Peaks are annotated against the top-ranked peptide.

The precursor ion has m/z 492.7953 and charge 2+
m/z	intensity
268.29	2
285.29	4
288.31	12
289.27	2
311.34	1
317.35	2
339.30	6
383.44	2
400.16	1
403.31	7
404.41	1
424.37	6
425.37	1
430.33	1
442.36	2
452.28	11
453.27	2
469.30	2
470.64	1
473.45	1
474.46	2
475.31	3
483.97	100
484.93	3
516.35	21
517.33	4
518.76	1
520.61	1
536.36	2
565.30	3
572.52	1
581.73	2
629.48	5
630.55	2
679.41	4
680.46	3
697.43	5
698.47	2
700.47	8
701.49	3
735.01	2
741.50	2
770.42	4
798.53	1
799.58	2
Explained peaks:
| m/z | ion |
|---|---|
| 288.31 | y2 |
| 403.31 | y3 |
| 516.35 | y4 |
| 629.48 | y5 |
| 700.47 | y6 |
| 285.29 | b3 |
| 469.30 | b5 |
| 697.43 | b7 |
| 268.29 | b3-NH3 |
| 339.30 | b4-NH3 |
| 452.28 | b5-NH3 |
| 565.30 | b6-NH3 |
| 679.41 | b7-H2O |
| 483.97 | p-H2O++ |
| 404.41 | y3 M+1 |
| 453.27 | b5-NH3 M+1 |
| 517.33 | y4 M+1 |
| 630.55 | y5 M+1 |
| 698.47 | b7 M+1 |
| 701.49 | y6 M+1 |
Leading candidate: QGVAIIDIR, 0.99
Share of listed intensity explained: 81%
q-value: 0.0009
Residues the ladder does not order: Q1-V3, I8-R9

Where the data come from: Species listed for the study: Bathymodiolus thermophilus and Bathymodiolus azoricus. The sample: material: gill tissue. The enzyme used for digestion was trypsin. Fragment tolerance: 0.5 m/z.